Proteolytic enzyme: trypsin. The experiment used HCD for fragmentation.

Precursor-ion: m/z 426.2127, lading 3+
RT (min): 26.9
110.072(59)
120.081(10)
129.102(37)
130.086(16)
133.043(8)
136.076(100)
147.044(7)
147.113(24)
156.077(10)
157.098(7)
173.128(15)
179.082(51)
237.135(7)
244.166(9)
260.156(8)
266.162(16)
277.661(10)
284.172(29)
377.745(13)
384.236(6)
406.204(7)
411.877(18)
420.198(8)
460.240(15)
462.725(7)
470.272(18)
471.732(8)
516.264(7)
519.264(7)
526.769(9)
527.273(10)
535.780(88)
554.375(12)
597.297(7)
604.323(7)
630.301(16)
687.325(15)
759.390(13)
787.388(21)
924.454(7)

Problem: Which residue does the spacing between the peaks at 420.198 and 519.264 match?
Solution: A gap of 99.066 fits valine (V), residue mass 99.068.

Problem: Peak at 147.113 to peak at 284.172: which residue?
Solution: The peaks are 137.059 apart, matching histidine (H) with residue mass 137.059.

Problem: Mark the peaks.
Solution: imm. Y (136.076); y(10)++ (535.780); imm. H (110.072); a(1) (179.082); y(1)-H2O (129.102); y(2) (284.172); y(1) (147.113); y(4) (470.272); y(2)-H2O (266.162); y(5) (630.301); y(1)-NH3 (130.086); y(6) (687.325); y(10)-H2O++ isotope (527.273); y(10)-H2O++ (526.769); b(3) (420.198); imm. C(cam) (133.043); int VH (237.135); b(4) (519.264); int GRVA (384.236)

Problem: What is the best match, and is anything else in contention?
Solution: [+43.0058]-YGRVAGC[+57.0215]SVHK - 0.99

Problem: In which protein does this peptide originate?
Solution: RNA-binding protein Raly (RALY, Q9UKM9), residues 45 to 55.